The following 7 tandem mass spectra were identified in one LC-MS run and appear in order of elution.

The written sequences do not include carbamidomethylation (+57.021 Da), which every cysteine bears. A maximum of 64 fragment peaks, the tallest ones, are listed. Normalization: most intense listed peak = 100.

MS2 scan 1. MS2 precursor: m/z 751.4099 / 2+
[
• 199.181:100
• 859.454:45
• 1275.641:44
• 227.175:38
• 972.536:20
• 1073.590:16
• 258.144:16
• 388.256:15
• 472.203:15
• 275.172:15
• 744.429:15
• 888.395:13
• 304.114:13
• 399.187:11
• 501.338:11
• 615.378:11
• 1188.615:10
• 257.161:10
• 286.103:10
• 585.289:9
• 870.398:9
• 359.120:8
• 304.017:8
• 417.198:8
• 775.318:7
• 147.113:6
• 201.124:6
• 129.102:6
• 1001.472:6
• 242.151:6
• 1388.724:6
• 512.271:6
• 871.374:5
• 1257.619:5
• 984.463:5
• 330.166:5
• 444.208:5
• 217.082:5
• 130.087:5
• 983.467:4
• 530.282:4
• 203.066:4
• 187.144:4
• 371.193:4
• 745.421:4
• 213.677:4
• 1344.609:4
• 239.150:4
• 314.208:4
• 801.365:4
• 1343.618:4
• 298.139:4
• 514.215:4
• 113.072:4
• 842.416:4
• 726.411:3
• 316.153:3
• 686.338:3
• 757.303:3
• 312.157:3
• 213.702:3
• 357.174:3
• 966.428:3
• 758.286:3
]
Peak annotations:
- 147.113: y1 +K
- 275.172: y2 +Q
- 388.256: y3 +I
- 501.338: y4 +L
- 615.378: y5 +N
- 744.429: y6 +E
- 859.454: y7 +D
- 972.536: y8 +I
- 1073.590: y9 +T
- 1188.615: y10 +D
- 1275.641: y11 +S
- 1388.724: y12 +L
- 227.175: b2 +IL
- 314.208: b3 +S
- 530.282: b5 +DT
- 1001.472: b9
- 129.102: y1-H2O
- 130.087: y1-NH3
- 257.161: y2-H2O
- 258.144: y2-NH3
- 726.411: y6-H2O
- 842.416: y7-NH3
- 1257.619: y11-H2O
- 512.271: b5-H2O
- 983.467: b9-H2O
- 984.463: b9-NH3
- 199.181: a2
- 201.124: internal-LS
- 203.066: internal-SD
- 217.082: internal-DT
- 242.151: internal-IQ
- 286.103: internal-SDT-H2O
- 298.139: internal-LSD-H2O
- 304.114: internal-SDT
- 312.157: internal-DTI-H2O
- 316.153: internal-LSD
- 330.166: internal-DTI
- 357.174: internal-ENL
- 359.120: internal-DEN
- 417.198: internal-LSDT
- 472.203: internal-IDEN
Top hit: ILSDTIDENLIQK
Assignment confidence: secure

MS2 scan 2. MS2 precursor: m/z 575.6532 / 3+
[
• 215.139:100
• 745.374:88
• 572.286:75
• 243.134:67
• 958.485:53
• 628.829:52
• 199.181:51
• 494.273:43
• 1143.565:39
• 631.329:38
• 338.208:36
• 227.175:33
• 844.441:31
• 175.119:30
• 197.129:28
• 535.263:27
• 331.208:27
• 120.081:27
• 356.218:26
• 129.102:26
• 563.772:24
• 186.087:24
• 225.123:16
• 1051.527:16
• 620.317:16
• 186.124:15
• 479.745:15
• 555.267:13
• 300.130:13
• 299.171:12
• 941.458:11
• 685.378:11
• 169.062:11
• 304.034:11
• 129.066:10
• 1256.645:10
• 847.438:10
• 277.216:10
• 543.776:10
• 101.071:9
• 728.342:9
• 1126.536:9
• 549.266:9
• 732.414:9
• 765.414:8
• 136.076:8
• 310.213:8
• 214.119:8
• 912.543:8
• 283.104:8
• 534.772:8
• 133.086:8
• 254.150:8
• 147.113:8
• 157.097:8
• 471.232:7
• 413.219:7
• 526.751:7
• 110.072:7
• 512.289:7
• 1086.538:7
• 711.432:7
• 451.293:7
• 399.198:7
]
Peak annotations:
- 175.119: y1 +R
- 331.208: y3 +GV
- 494.273: y4 +Y
- 631.329: y5 +H
- 745.374: y6 +N
- 844.441: y7 +V
- 958.485: y8 +N
- 479.745: y8^2
- 1086.538: y9 +Q
- 543.776: y9^2
- 1143.565: y10 +G
- 572.286: y10^2
- 1256.645: y11 +L
- 628.829: y11^2
- 243.134: b2 +EL
- 356.218: b3 +L
- 728.342: y6-NH3
- 941.458: y8-NH3
- 471.232: y8-NH3^2
- 535.263: y9-NH3^2
- 1126.536: y10-NH3
- 563.772: y10-NH3^2
- 620.317: y11-NH3^2
- 225.123: b2-H2O
- 338.208: b3-H2O
- 451.293: b4-H2O
- 215.139: a2
- 129.102: internal-GV-CO
- 157.097: internal-GV
- 186.087: internal-GQ
- 186.124: internal-NV-CO
- 199.181: internal-LL-CO
- 214.119: internal-NV
- 227.175: internal-LL
- 299.171: internal-LGQ
- 300.130: internal-GQN
- 399.198: internal-GQNV
- 101.071: imm. Q
- 110.072: imm. H
- 136.076: imm. Y
Top hit: ELLLLGQNVNHYGVR
Assignment confidence: secure

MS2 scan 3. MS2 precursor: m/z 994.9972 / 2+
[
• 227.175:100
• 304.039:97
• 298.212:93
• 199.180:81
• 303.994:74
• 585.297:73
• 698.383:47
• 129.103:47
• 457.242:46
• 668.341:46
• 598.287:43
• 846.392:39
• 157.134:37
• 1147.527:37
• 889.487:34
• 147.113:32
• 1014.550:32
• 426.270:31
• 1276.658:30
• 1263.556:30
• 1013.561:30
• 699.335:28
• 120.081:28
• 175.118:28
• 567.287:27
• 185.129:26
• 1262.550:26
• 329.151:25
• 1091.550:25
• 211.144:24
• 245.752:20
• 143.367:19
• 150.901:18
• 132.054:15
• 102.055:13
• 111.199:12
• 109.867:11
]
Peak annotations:
- 147.113: y1 +K
- 598.287: y5
- 699.335: y6 +T
- 846.392: y7 +F
- 1147.527: y10 +SVD
- 1262.550: y11 +D
- 227.175: b2 +LI
- 298.212: b3 +A
- 129.103: y1-H2O
- 199.180: a2
- 120.081: imm. F
- 1263.556: y11 13C
Top hit: LIAINTTDSVDFTYSNSK
Assignment confidence: probable

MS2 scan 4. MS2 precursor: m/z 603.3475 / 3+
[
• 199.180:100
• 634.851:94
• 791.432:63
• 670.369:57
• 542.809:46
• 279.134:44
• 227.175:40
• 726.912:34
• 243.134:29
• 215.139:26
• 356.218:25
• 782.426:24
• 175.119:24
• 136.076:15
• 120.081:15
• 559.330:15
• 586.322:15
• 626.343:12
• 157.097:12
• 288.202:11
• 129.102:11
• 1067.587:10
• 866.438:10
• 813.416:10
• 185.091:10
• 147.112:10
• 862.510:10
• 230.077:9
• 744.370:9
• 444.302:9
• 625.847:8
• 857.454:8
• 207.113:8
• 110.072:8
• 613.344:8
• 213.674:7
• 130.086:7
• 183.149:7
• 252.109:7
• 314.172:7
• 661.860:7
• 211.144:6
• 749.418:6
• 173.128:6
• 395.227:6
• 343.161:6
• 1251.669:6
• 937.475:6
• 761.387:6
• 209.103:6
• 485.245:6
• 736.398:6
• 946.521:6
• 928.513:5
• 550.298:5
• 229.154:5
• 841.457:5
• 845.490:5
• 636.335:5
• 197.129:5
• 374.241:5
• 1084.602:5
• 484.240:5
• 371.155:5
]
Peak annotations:
- 175.119: y1 +R
- 444.302: y3 +LR
- 559.330: y4 +D
- 761.387: y6 +SD
- 1084.602: y9 +PLI
- 542.809: y9^2
- 586.322: y10^2 +S
- 634.851: y11^2 +P
- 670.369: y12^2 +A
- 726.912: y13^2 +I
- 791.432: y14^2 +E
- 227.175: b2 +LI
- 356.218: b3 +E
- 857.454: y7-NH3
- 1067.587: y9-NH3
- 1251.669: y11-NH3
- 625.847: y11-H2O^2
- 626.343: y11-NH3^2
- 661.860: y12-NH3^2
- 782.426: y14-H2O^2
- 199.180: a2
- 157.097: internal-PS-CO
- 183.149: internal-PL-CO
- 185.091: internal-PS
- 211.144: internal-PL
- 215.139: internal-IE-CO
- 243.134: internal-IE
- 314.172: internal-EIA
- 395.227: internal-PSPL
Top hit: LIEIAPSPLISDDLRR
Assignment confidence: secure

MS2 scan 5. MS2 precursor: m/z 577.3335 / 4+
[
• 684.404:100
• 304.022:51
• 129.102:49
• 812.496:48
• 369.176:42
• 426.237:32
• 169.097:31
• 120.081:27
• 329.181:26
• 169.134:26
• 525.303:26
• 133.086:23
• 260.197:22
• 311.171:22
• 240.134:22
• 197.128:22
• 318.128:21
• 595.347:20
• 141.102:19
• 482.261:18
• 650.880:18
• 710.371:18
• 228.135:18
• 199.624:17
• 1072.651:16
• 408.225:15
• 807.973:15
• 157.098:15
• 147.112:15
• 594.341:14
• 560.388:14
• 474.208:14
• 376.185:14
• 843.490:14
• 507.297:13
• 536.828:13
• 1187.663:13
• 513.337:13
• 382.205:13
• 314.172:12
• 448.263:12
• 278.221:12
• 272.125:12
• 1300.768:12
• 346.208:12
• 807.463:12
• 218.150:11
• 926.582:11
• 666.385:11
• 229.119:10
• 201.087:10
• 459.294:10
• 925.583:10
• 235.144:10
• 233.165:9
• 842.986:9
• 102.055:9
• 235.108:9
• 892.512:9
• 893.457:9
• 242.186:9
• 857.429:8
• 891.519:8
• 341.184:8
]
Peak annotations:
- 147.112: y1 +K
- 218.150: y2 +A
- 346.208: y3 +Q
- 459.294: y4 +L
- 684.404: y6 +PQ
- 812.496: y7 +K
- 925.583: y8 +I
- 1072.651: y9 +F
- 536.828: y9^2
- 1187.663: y10 +D
- 594.341: y10^2
- 1300.768: y11 +L
- 650.880: y11^2
- 807.463: y14^2 +AEI
- 842.986: y15^2 +A
- 891.519: y16^2 +P
- 157.098: b2 +VG
- 228.135: b3 +A
- 329.181: b4 +T
- 426.237: b5 +P
- 525.303: b6 +V
- 893.457: b10
- 311.171: b4-H2O
- 408.225: b5-H2O
- 507.297: b6-H2O
- 129.102: a2
- 141.102: internal-PA-CO
- 169.097: internal-PA
- 169.134: internal-PV-CO
- 197.128: internal-PV
- 201.087: internal-AE
- 229.119: internal-LD
- 240.134: internal-PAA
- 242.186: internal-IK
- 272.125: internal-AAE
- 314.172: internal-AEI
- 369.176: internal-PAAE
- 376.185: internal-LDF
- 482.261: internal-PAAEI
- 595.347: internal-PAAEIL
- 102.055: imm. E
- 120.081: imm. F
- 843.490: y15^2 13C
- 926.582: y8 13C
Top hit: VGATPVPAAEILDFIKPQLQAK
Assignment confidence: secure

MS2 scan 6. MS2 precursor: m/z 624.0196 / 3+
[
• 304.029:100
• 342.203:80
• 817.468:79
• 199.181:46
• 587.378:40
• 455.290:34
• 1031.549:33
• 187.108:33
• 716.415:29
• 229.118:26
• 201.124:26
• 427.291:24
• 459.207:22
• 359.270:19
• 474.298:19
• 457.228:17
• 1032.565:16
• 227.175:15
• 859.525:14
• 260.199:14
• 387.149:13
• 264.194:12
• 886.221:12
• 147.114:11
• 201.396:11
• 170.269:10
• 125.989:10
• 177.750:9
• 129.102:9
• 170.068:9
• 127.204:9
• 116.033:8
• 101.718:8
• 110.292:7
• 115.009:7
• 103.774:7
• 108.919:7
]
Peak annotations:
- 147.114: y1 +K
- 260.199: y2 +L
- 359.270: y3 +V
- 474.298: y4 +D
- 587.378: y5 +I
- 716.415: y6 +E
- 817.468: y7 +T
- 1031.549: y9 +DV
- 227.175: b2 +II
- 342.203: b3 +D
- 455.290: b4 +L
- 129.102: y1-H2O
- 199.181: a2
- 427.291: a4
- 201.124: internal-VT
- 229.118: internal-ID
- 457.228: internal-DLLD
- 459.207: internal-TEID
Top hit: IIDLLDGVDVTEIDVLK
Assignment confidence: secure

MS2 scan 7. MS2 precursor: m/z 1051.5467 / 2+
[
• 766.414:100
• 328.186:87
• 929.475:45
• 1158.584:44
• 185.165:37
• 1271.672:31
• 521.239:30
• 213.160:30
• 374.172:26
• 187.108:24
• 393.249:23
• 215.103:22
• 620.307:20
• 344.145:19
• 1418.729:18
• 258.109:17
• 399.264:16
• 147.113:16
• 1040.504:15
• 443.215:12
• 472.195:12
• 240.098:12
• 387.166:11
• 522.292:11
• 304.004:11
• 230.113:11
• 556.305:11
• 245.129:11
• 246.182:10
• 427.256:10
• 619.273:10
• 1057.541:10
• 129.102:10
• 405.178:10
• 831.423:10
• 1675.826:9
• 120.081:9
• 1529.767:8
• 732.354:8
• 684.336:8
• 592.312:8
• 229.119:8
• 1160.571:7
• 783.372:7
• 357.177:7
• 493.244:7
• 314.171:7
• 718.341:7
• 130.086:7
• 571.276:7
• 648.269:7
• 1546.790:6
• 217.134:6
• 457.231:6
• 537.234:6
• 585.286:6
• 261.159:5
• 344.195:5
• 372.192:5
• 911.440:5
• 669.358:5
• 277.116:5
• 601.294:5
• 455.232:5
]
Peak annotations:
- 147.113: y1 +K
- 246.182: y2 +V
- 393.249: y3 +F
- 522.292: y4 +E
- 669.358: y5 +F
- 766.414: y6 +P
- 929.475: y7 +Y
- 1057.541: y8 +Q
- 1158.584: y9 +T
- 1271.672: y10 +L
- 1418.729: y11 +F
- 1546.790: y12 +Q
- 1675.826: y13 +E
- 213.160: b2 +IV
- 328.186: b3 +D
- 427.256: b4 +V
- 556.305: b5 +E
- 831.423: b7 +QF
- 129.102: y1-H2O
- 130.086: y1-NH3
- 1040.504: y8-NH3
- 571.276: y9-NH3^2
- 1529.767: y12-NH3
- 185.165: a2
- 187.108: internal-VD-CO
- 215.103: internal-VD
- 217.134: internal-PF-CO
- 229.119: internal-VE
- 230.113: internal-TQ
- 240.098: internal-EQ-H2O
- 245.129: internal-PF
- 258.109: internal-EQ
- 261.159: internal-FL
- 277.116: internal-FE
- 314.171: internal-VDV
- 344.145: internal-DVE
- 357.177: internal-VEQ
- 374.172: internal-PFE
- 387.166: internal-EQF-H2O
- 405.178: internal-EQF
- 443.215: internal-VDVE
- 521.239: internal-PFEF
- 537.234: internal-YPFE
- 620.307: internal-PFEFV
- 120.081: imm. F
Top hit: IVDVEQFLTQYPFEFVK
Assignment confidence: secure

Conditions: The sample was obtained from Helicobacter cinaedi CCUG 18818 = ATCC BAA-847. Recorded for this sample: strain: ATCC BAA-847. Proteolysis: trypsin. The experiment used Q Exactive HF as its mass spectrometer.